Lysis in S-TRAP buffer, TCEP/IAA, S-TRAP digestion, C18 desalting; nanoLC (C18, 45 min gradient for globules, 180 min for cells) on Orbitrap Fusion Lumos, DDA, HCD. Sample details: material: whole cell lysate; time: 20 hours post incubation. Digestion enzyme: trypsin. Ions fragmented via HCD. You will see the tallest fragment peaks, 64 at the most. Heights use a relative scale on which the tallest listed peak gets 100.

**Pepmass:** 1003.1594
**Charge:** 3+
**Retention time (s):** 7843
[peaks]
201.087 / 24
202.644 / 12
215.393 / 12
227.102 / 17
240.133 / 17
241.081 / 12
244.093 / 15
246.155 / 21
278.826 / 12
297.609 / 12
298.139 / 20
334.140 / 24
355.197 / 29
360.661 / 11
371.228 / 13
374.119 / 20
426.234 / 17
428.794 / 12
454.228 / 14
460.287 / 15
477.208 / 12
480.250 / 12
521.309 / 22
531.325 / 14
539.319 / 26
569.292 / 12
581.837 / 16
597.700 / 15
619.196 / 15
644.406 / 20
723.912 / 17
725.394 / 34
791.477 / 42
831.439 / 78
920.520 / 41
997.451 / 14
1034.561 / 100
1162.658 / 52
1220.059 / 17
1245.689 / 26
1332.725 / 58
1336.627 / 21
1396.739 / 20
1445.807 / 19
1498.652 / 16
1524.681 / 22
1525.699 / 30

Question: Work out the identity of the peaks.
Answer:
int. PE	227.10
int. DQ	244.09
y2	246.16
b3	298.14
int. PEK	355.20
int. EKL	371.23
int. DEE	374.12
b4	426.23
y4	460.29
b5-H2O	521.31
y5	531.33
b5	539.32
y10++	581.84
y6	644.41
y7	791.48
y8	920.52
y9	1034.56
y10	1162.66
y11-CH4SO	1245.69
y12-CH4SO	1332.73
y13-CH4SO	1445.81
b13	1498.65

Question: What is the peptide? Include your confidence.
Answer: APEKLEDQDVDEEISM[+15.9949]KNEFLATIAR (prob. 0.99)

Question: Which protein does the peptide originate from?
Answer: Transcriptional regulator (CT1571, Q8KC55), residues 157 to 182.